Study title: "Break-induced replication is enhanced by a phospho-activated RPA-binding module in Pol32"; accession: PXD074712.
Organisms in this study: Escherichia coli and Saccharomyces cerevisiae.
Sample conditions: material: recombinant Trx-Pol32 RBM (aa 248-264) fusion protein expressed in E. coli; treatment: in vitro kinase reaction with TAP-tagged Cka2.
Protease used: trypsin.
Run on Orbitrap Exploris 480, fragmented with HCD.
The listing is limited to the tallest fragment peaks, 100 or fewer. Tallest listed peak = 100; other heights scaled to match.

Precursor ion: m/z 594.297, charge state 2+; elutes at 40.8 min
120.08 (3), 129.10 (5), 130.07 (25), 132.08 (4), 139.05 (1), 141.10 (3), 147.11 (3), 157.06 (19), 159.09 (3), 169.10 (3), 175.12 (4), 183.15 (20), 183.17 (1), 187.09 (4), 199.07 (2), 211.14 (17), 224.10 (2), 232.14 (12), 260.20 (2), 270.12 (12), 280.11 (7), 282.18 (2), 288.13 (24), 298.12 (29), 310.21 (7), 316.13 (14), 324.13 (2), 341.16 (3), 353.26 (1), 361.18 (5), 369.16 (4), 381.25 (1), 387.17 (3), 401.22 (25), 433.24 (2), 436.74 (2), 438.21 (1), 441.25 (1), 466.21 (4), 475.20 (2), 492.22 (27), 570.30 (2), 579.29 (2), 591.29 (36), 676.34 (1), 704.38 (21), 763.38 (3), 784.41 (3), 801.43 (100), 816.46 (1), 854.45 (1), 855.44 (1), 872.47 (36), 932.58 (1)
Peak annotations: y1 +R (175.12), y2 +G (232.14), y3 +E (361.18), y4 +M (492.22), y5 +V (591.29), y6 +L (704.38), y7 +P (801.43), y7++ (401.22), y8 +A (872.47), y8++ (436.74), b2 +EW (316.13), b3 +A (387.17), y4-NH3 (475.20), y7-NH3 (784.41), y8-H2O (854.45), y8-NH3 (855.44), b2-H2O (298.12), b3-H2O (369.16), b4-H2O (466.21), b5-H2O (579.29), a2 (288.13), internal AP-CO (141.10), internal AP (169.10), internal PL-CO (183.15), internal PL (211.14), internal APL (282.18), internal PLV (310.21), internal APLV (381.25), internal PLVM (441.25), internal PLVME (570.30), imm(W) (159.09)
Candidate: EWAPLVMEGR (confidence 99%)
Modifications: none; Formula: C53H82N14O15S; Calculated monoisotopic mass: 1186.5805 Da; Bonds covered: 8 of 9; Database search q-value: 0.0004; From protein: Malate:quinone oxidoreductase (mqo, Q8XE45); Position in protein: 180-189; Taxon: Escherichia coli; Order not fixed by the main ion series: E1-W2